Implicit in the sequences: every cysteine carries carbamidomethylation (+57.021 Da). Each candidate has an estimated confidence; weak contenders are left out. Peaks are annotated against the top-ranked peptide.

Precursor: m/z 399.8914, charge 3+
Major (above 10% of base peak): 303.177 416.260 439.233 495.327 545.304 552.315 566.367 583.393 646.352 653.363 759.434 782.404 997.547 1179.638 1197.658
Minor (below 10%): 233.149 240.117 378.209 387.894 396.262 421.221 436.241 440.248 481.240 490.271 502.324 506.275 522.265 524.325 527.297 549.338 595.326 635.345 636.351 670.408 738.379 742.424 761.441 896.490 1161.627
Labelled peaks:
303.177,y2
416.260,y3
421.221,b3-H2O
439.233,b3
481.240,internal-HLTE
490.271,y8-H2O++
527.297,y4-H2O
545.304,y4
552.315,b4
635.345,b5-H2O
646.352,y5
653.363,b5
759.434,y6
782.404,b6
896.490,y7
997.547,y8
1197.658,prec
Best candidate: K[Lactyl]THLTELQR
Match confidence: very likely, 90%
Close rivals: -
PTMs: lactylation on K1 | Formula: C51H88N16O17 | Precursor mass error: +0.9 ppm | Bonds covered: 7 of 8 | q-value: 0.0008 | Taxon: Mus musculus | Measured neutral mass: 1196.652 Da | Order not fixed by the main ion series: Q8-R9

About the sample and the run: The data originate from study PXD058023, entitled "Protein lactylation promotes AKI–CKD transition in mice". Sample: Mus musculus. Conditions of this sample: material: kidney. Proteolytic enzyme: trypsin. Spectrometer: timsTOF Pro. These are deconvoluted peaks, so an ion of higher charge, the precursor included, can appear at its 1+ m/z.